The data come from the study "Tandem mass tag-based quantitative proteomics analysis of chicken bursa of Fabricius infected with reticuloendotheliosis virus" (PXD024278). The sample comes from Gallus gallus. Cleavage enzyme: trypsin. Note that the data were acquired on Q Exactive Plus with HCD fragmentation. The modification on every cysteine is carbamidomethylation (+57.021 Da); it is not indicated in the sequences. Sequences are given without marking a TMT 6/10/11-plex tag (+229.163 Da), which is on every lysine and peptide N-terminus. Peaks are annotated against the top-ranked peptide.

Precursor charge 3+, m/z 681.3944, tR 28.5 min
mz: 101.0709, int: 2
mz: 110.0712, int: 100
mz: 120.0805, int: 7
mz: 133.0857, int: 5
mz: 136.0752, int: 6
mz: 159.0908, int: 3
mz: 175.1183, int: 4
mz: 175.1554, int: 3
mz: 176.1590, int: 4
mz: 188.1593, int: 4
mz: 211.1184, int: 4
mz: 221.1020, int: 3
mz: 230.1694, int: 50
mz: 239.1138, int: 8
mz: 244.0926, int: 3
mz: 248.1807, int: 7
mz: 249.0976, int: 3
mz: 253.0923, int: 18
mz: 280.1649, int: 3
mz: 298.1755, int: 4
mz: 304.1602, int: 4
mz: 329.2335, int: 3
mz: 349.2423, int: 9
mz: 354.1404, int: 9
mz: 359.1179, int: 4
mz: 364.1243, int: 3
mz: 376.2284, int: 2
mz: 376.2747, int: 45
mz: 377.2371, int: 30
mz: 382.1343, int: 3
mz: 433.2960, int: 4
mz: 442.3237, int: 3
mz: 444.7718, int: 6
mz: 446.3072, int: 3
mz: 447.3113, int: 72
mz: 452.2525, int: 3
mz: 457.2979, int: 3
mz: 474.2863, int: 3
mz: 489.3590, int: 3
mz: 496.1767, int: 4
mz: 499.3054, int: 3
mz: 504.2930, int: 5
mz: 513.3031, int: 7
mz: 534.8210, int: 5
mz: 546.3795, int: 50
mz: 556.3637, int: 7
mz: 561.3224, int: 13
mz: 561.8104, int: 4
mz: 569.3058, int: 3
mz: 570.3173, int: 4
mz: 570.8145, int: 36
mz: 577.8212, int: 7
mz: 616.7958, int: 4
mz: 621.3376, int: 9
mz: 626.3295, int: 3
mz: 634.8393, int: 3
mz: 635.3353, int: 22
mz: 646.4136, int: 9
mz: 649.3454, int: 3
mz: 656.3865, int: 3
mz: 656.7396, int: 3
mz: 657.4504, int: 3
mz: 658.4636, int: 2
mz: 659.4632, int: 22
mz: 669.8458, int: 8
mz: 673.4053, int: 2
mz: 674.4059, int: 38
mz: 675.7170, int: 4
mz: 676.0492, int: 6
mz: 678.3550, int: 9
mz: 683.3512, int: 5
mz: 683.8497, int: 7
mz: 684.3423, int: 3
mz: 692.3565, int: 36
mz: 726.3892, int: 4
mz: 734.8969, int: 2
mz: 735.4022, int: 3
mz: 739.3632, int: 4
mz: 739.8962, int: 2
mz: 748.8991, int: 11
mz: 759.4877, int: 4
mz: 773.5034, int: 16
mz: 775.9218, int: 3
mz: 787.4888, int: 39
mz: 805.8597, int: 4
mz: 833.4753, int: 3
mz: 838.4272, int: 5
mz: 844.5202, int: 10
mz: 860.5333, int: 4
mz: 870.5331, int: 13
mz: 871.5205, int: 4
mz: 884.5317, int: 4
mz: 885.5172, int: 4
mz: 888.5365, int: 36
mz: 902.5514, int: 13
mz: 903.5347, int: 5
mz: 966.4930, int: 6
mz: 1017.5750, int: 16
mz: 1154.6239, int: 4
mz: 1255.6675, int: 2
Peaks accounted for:
- 110.0712: imm. H
- 447.3113: y2
- 230.1694: cleaved tag
- 546.3795: y3
- 376.2747: y1
- 787.4888: b5
- 674.4059: b4
- 692.3565: b10 2+
- 888.5365: b6
- 570.8145: b8 2+
- 377.2371: b1
- 635.3353: b9 2+
- 659.4632: y4
- 253.0923: int HN(+0.98)
- 1017.5750: y7
- 773.5034: y5
- 870.5331: b6-H2O
- 902.5514: y6
- 561.3224: b3
- 748.8991: b11 2+
- 646.4136: a4
- 349.2423: a1
- 354.1404: int THN(+0.98)
- 239.1138: int TH
- 120.0805: imm. F
- 577.8212: y8 2+
- 683.8497: b10-NH3 2+
- 513.3031: b7 2+
- 676.0492: parent-NH3 3+ isotope
- 683.3512: b10-H2O 2+
- 504.2930: b7-H2O 2+
- 1154.6239: y8
- 561.8104: b8-H2O 2+
- 211.1184: int TH-CO
- 496.1767: int HN(+0.98)EN
- 359.1179: int N(+0.98)EN
- 885.5172: y6-NH3
- 675.7170: parent-NH3 3+
- 884.5317: y6-H2O
- 298.1755: int PSL
- 569.3058: y8-NH3 2+
- 382.1343: int HN(+0.98)E
- 833.4753: y13 2+
- 626.3295: b9-H2O 2+
- 364.1243: int HN(+0.98)E-H2O
- 280.1649: int PSL-H2O
- 474.2863: b2
- 221.1020: int TH-H2O
- 244.0926: int EN
- 739.8962: b11-H2O 2+
Peptide: FPSLLTHN(+0.98)ENLVAK (confidence 99%)
Chemical formula: C88[13C]8H154N20[15N]2O26 | Bond coverage: 13 of 13 | Precursor neutral mass: 2041.161 Da | Residues whose order the peaks leave open: none